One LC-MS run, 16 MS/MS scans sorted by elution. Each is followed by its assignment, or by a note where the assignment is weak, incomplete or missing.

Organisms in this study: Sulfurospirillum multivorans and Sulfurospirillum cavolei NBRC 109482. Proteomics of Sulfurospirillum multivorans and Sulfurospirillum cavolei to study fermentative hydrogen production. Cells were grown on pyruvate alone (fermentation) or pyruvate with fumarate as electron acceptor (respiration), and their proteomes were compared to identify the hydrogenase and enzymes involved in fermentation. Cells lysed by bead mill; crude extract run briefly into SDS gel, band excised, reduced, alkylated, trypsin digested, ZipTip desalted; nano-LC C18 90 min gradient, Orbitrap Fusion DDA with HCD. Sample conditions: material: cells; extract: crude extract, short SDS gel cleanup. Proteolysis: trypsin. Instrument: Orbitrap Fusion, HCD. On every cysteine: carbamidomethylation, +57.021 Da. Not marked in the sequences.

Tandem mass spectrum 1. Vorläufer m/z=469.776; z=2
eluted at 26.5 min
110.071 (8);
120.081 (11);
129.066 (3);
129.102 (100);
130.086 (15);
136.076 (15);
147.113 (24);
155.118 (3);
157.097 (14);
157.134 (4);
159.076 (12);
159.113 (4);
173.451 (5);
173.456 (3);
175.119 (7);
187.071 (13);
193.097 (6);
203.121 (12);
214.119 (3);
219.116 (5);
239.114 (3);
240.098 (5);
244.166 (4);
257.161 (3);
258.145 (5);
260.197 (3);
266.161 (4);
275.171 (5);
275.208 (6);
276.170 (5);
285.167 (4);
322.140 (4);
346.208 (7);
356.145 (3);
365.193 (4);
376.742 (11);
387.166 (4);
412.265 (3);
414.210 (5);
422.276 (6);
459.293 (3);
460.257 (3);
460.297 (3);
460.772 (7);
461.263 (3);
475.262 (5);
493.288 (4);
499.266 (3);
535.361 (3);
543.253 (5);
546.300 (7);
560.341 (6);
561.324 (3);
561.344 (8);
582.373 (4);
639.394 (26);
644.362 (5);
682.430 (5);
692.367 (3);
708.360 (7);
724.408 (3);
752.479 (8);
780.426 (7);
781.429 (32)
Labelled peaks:
imm F 120.08
y1-H2O 129.10
y1-NH3 130.09
y1 147.11
b2-H2O 239.11
b2-NH3 240.10
y2 275.21
b3-NH3 387.17
y3 422.28
prec-H2O++ 460.77
prec-NH3++ 461.26
b4-H2O 499.27
y4 535.36
y5 682.43
Peptide matches:
1) QQFIFKK [high]

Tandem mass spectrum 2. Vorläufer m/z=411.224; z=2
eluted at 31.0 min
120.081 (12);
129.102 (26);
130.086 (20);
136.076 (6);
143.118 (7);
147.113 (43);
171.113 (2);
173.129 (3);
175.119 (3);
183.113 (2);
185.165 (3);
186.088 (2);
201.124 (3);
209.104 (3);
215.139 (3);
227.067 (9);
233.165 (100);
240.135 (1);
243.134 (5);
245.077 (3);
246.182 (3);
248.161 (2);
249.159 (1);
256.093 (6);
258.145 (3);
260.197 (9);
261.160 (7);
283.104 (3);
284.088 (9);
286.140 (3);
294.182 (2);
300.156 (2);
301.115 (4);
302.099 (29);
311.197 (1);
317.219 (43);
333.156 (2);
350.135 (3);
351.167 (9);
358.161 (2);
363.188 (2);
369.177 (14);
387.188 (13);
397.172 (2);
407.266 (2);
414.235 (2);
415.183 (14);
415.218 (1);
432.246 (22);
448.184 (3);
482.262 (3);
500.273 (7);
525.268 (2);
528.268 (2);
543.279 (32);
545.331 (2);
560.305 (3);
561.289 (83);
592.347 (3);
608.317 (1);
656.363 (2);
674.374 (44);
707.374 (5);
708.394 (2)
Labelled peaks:
imm F 120.08
y1-H2O 129.10
y1-NH3 130.09
int(GI-CO) 143.12
y1 147.11
int(GI) 171.11
int(IE-CO) 215.14
int(ED-H2O) 227.07
a2 233.17
int(IE) 243.13
int(ED) 245.08
y2 260.20
b2 261.16
int(EDG-H2O) 284.09
int(DGI) 286.14
int(EDG) 302.10
y3 317.22
int(IED) 358.16
y4-H2O 414.24
int(IEDG) 415.18
y4-NH3 415.22
y4 432.25
y5-H2O 543.28
y5 561.29
y6-H2O 656.36
y6 674.37
Peptide matches:
1) FIEDGIK [very high]

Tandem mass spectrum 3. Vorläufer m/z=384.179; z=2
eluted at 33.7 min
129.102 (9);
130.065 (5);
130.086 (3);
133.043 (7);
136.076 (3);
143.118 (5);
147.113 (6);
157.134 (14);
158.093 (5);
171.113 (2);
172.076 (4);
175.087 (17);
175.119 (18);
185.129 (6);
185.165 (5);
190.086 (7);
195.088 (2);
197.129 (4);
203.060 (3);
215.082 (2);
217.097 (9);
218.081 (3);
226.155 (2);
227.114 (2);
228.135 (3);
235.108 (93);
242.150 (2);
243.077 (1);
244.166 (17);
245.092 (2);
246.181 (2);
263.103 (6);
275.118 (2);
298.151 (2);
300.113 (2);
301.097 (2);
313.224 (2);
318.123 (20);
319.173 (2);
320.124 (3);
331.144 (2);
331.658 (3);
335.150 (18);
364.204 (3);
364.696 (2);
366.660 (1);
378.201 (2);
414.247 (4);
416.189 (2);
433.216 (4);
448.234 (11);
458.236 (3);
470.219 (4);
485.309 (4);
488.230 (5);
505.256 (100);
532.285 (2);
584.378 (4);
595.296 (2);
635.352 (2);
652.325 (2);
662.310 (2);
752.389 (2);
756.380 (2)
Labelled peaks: no assignments
Peptide matches: no peptide assigned

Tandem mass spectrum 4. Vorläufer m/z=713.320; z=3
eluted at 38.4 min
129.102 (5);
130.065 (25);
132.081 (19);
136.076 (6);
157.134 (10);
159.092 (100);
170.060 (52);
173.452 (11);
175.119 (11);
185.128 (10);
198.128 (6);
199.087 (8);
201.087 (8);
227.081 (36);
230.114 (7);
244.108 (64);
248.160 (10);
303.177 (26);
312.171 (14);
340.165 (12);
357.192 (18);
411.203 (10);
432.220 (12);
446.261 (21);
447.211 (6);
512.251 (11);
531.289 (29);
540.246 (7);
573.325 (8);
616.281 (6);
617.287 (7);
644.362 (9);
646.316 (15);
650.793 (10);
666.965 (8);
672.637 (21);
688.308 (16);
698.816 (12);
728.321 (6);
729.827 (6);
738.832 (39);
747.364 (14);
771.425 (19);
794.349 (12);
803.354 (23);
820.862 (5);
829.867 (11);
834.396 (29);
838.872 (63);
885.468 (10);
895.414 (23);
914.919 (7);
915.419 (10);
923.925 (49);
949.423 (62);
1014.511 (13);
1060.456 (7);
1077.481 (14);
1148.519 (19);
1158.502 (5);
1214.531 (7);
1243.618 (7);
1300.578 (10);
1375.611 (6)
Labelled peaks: no assignments
Peptide matches: no peptide assigned

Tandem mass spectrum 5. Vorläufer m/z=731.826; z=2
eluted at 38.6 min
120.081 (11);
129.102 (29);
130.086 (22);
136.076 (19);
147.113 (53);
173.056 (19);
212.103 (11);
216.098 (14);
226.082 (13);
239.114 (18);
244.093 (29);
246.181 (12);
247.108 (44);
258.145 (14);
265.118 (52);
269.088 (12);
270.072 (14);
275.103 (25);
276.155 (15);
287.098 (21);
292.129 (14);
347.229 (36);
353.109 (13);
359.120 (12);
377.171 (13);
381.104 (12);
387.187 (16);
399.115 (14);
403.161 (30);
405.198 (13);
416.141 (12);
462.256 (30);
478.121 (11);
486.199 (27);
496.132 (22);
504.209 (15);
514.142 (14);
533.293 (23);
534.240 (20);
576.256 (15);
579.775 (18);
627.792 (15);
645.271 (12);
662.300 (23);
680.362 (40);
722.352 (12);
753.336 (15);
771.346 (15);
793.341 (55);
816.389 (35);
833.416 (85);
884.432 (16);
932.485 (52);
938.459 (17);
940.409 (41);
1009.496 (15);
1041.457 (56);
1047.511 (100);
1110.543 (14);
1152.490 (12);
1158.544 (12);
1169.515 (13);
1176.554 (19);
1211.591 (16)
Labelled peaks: no assignments
Peptide matches: no confident match
Part of the spectrum fits: EYQTFMQEEEK (2+), giving y1 147.11, y2 276.16, y3 405.20, y4 534.24, y5 662.30, y6 793.34, y7 940.41, y8 1041.46, y9 1169.52

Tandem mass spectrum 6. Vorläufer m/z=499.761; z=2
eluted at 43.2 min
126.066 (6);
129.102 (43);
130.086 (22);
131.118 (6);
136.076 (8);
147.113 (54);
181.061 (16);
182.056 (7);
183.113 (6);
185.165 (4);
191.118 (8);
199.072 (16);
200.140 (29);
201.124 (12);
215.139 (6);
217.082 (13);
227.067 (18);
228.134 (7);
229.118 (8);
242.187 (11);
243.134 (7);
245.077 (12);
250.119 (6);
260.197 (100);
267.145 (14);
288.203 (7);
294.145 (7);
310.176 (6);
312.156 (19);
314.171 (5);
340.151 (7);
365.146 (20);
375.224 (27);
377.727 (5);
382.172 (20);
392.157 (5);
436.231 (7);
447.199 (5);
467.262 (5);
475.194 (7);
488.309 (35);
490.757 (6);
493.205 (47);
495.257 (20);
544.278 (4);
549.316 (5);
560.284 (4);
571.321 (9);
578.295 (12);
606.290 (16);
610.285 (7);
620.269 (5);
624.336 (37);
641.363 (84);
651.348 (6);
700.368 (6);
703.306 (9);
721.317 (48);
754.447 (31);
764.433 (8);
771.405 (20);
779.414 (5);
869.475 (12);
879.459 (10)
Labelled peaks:
y1-H2O 129.10
y1-NH3 130.09
y1 147.11
y2-H2O 242.19
y2 260.20
prec-H2O++ 490.76
b5 610.29
b6-H2O 721.32
y7 869.48
Peptide matches:
1) EELTHELK [high]

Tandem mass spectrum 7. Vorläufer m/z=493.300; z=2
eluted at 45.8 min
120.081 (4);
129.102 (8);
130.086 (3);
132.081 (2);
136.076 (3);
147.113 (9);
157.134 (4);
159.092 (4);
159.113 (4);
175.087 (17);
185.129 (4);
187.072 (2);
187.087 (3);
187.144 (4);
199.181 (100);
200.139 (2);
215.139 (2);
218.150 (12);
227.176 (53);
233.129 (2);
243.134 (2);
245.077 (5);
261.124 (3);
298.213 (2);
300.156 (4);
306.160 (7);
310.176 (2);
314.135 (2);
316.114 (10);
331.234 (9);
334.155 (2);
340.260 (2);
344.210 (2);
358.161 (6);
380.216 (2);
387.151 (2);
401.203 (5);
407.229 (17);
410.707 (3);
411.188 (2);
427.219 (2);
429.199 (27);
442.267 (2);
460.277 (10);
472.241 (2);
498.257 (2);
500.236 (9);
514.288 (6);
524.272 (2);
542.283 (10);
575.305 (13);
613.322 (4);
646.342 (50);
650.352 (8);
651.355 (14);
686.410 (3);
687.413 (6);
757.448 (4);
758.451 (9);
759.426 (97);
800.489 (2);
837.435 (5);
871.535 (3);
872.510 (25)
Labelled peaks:
y1-H2O 129.10
y1-NH3 130.09
y1 147.11
int(IA-CO) 157.13
int(IA) 185.13
int(AD) 187.07
a2 199.18
y2-H2O 200.14
int(EI-CO) 215.14
y2 218.15
b2 227.18
int(EI) 243.13
int(DE) 245.08
int(LIA) 298.21
int(IAD) 300.16
int(ADE) 316.11
y3 331.23
b3 340.26
int(DEI) 358.16
y7++ 380.22
int(IADE) 429.20
y4-H2O 442.27
y4 460.28
y5 575.31
y6 646.34
y7 759.43
y8 872.51
Peptide matches:
1) ILIADEIAK [very high]

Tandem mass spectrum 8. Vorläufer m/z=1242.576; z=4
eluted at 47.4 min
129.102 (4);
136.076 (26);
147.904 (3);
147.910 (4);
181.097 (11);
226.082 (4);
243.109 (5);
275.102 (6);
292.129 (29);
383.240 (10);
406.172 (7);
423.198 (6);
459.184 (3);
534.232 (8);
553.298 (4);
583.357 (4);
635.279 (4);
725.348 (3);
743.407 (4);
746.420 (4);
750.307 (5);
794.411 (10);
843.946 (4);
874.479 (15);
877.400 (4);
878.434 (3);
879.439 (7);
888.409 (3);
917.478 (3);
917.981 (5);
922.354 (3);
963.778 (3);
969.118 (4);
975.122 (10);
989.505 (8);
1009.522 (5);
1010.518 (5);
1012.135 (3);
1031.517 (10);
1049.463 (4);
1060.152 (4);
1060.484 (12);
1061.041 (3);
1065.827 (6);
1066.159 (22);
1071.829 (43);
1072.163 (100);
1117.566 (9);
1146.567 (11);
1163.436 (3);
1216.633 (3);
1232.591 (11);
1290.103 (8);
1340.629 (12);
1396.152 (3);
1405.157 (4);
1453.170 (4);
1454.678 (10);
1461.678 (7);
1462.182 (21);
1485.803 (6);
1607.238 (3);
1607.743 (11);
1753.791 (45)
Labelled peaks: no assignments
Peptide matches: unknown

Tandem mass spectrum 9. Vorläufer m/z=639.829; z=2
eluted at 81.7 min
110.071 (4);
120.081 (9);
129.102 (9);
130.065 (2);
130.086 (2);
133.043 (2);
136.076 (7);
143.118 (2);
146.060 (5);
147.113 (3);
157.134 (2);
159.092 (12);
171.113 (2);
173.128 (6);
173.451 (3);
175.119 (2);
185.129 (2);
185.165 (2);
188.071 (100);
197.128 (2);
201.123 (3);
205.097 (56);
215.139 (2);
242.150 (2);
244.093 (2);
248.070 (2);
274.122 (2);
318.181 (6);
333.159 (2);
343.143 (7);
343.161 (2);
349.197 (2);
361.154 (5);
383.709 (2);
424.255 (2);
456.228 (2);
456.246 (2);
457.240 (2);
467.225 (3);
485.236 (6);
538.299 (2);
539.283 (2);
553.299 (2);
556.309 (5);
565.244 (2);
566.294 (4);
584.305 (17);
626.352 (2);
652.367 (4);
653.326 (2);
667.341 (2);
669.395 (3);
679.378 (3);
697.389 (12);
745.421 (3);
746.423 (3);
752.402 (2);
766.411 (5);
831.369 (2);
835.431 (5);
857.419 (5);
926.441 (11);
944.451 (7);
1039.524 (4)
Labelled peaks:
imm F 120.08
y1 175.12
b4 343.16
b5 456.25
Peptide matches:
1) GEVGLIFAEMGR [very low]

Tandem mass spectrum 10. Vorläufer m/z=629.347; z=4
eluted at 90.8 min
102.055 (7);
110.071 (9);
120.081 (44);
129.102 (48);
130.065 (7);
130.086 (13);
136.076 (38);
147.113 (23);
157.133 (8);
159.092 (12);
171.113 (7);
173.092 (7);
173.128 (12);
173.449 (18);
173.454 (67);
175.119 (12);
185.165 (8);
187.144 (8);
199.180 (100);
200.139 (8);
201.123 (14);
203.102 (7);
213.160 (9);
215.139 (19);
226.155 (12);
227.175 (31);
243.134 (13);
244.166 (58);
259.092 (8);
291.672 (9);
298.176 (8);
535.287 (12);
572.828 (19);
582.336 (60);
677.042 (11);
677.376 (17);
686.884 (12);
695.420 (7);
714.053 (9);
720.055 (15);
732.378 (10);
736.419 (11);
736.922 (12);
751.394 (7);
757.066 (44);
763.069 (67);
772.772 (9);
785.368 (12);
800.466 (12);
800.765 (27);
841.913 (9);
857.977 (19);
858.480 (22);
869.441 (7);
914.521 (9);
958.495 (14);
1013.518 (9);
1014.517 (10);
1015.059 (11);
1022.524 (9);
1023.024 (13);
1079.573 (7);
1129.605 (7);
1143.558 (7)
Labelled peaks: no assignments
Peptide matches: not identified

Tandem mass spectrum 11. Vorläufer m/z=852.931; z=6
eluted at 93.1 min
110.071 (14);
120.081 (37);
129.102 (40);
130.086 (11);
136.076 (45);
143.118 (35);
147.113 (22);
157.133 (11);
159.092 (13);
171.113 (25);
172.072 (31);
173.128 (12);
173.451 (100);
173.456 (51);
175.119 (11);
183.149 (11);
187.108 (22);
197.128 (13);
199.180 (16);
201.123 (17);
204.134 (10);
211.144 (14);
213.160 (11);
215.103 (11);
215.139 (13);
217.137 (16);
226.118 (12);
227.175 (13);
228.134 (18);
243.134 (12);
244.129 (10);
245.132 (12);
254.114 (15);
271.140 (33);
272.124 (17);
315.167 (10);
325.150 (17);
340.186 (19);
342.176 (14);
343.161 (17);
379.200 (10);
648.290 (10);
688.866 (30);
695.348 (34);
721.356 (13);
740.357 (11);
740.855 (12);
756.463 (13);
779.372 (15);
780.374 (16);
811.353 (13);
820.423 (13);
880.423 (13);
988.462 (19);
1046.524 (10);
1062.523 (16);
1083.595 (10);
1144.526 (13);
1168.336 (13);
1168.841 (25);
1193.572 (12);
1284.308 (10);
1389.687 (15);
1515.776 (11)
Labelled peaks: no assignments
Peptide matches: none found

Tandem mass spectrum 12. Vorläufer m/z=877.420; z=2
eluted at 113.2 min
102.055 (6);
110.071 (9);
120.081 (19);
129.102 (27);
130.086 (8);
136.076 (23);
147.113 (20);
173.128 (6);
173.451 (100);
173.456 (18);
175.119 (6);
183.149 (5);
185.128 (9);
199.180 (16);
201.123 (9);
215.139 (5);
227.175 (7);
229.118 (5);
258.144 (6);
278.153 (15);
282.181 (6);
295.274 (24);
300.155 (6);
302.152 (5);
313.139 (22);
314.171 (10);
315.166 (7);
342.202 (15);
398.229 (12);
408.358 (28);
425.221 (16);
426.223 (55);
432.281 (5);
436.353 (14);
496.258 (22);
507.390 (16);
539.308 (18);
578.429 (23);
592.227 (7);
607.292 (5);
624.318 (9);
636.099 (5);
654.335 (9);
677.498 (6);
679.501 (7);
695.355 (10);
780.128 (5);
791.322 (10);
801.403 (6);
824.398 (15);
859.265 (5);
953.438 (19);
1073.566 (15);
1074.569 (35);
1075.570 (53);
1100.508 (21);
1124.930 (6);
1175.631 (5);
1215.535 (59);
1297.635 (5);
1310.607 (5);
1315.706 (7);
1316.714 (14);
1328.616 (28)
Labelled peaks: no assignments
Peptide matches: unidentified

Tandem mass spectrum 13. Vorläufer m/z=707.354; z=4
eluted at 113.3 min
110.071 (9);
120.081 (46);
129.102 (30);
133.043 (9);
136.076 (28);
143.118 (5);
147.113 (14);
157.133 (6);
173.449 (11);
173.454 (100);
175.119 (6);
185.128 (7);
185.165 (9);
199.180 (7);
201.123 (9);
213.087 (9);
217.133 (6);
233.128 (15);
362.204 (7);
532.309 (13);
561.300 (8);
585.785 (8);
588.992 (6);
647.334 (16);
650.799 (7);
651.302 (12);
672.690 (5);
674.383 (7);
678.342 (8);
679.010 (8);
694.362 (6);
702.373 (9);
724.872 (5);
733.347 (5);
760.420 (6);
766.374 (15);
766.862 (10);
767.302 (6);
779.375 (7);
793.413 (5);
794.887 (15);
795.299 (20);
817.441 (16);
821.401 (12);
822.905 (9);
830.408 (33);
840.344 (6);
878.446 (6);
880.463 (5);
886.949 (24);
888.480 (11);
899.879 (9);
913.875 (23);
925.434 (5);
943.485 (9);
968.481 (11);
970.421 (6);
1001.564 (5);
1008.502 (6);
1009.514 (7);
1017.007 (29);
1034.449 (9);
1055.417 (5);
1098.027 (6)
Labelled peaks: no assignments
Peptide matches: not identified

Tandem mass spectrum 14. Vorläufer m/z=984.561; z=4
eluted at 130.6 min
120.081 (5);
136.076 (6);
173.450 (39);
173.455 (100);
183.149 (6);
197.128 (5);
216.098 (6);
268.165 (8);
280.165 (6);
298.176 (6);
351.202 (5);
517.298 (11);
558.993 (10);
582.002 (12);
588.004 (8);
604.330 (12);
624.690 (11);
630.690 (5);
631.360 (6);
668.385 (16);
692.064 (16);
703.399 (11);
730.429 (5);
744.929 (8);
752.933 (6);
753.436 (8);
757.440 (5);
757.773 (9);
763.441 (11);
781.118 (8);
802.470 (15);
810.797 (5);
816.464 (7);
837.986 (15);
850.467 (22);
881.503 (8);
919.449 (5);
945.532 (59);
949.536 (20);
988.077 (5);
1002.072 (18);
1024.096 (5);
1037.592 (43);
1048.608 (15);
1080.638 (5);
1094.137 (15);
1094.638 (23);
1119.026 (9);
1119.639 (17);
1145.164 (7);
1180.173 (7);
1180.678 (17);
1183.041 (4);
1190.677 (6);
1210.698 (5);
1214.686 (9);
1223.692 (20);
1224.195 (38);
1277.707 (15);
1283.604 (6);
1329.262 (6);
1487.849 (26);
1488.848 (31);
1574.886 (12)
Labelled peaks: no assignments
Peptide matches: no peptide assigned

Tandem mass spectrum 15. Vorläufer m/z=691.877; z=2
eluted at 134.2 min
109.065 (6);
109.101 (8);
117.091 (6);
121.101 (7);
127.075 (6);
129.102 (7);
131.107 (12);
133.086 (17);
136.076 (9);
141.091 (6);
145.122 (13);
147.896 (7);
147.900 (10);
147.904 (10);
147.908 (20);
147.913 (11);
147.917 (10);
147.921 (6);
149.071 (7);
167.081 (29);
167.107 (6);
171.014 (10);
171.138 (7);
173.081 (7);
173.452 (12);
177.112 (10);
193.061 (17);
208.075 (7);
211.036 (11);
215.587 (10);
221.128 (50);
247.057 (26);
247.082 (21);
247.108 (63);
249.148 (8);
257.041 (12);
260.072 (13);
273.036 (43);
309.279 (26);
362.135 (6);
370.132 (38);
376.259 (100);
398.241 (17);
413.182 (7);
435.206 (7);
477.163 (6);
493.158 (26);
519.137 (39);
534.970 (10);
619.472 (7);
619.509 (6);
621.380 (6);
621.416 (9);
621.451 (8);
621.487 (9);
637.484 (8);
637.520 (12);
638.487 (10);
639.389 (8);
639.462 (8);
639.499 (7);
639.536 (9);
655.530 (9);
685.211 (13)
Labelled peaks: no assignments
Peptide matches: not identified

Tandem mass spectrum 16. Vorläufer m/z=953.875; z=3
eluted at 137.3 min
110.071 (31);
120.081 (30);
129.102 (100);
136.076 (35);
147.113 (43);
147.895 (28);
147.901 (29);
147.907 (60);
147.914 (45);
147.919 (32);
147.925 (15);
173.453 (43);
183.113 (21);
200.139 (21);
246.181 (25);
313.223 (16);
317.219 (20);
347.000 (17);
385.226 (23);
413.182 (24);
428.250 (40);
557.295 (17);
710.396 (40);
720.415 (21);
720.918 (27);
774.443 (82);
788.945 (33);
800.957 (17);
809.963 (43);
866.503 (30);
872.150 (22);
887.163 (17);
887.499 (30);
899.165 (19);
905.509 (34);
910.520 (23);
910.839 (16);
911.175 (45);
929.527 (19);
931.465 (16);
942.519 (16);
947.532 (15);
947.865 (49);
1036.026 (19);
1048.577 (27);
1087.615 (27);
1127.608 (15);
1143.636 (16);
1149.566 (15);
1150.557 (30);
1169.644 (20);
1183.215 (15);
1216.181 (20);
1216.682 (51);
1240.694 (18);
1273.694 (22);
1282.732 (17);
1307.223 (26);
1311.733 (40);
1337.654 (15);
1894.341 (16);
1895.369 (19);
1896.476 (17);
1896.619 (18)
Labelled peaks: no assignments
Peptide matches: none found